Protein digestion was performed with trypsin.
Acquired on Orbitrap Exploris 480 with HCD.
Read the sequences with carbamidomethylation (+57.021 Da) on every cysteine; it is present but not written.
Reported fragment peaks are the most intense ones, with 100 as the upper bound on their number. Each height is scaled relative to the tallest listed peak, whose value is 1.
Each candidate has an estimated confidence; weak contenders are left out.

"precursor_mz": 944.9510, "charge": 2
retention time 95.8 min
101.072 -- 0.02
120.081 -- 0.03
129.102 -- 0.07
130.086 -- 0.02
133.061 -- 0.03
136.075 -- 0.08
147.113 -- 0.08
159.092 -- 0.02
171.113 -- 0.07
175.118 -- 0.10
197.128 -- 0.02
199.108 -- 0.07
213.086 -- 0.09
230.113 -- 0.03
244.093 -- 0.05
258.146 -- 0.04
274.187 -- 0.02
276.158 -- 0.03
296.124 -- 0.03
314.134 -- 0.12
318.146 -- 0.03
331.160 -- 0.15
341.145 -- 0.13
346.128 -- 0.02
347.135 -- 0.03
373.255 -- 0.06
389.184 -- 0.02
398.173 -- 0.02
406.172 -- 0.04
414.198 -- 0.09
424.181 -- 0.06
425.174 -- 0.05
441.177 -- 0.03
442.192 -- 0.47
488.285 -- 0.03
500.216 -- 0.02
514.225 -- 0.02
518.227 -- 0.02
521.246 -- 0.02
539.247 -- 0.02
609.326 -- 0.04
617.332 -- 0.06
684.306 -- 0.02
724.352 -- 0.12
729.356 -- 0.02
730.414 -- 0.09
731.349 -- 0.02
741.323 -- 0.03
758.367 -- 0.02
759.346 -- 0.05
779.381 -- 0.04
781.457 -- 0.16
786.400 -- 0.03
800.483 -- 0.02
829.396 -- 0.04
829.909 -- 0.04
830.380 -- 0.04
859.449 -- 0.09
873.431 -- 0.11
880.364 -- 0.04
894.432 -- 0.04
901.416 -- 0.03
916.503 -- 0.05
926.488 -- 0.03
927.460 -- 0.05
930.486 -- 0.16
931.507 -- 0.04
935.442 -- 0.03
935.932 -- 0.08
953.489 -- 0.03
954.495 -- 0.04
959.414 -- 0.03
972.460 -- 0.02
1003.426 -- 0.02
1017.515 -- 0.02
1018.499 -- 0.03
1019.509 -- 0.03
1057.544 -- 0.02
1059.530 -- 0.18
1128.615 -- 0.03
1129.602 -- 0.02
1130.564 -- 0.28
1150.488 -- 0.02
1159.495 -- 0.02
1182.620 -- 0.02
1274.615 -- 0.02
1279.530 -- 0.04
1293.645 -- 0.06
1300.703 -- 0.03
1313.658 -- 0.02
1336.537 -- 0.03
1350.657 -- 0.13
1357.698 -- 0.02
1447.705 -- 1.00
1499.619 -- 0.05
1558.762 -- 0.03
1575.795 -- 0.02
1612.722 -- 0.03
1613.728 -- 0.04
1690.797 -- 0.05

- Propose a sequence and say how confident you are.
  {"TPDQPGYAEAEIEDVVR": "confident"}

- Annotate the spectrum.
  immonium Q 101.072 | immonium Y 136.075 | a2 171.113 | y1 175.118 | b2 199.108 | internal PD 213.086 | internal DQ 244.093 | y2 274.187 | b3-H2O 296.124 | b3 314.134 | internal PGY 318.146 | internal PDQ 341.145 | y3 373.255 | internal PGYA 389.184 | a4 414.198 | b4-H2O 424.181 | b4-NH3 425.174 | b4 442.192 | y4 488.285 | internal PGYAE 518.227 | b5 539.247 | y5 617.332 | y13(2+) 724.352 | y6 730.414 | b7-H2O 741.323 | y14-H2O(2+) 779.381 | b8 830.380 | y7 859.449 | y16(2+) 894.432 | y8 930.486 | prec-H2O(2+) 935.932 | b9 959.414 | y9 1059.530 | y10 1130.564 | b11 1159.495 | y11 1293.645 | y12 1350.657 | y13 1447.705 | b14-NH3 1499.619 | y14-NH3 1558.762 | y14 1575.795 | y15 1690.797

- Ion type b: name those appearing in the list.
  b2, b3, b4, b5, b8, b9 and b11.

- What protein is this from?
  Esterase (RL3124, Q1MEL5, Rhizobium johnstonii), residues 31 to 47; number of other genes with the same peptide: 8.

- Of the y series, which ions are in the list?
  y1, y2, y3, y4, y5, y6, y7, y8, y9, y10, y11, y12, y13, y14, y15 and y16.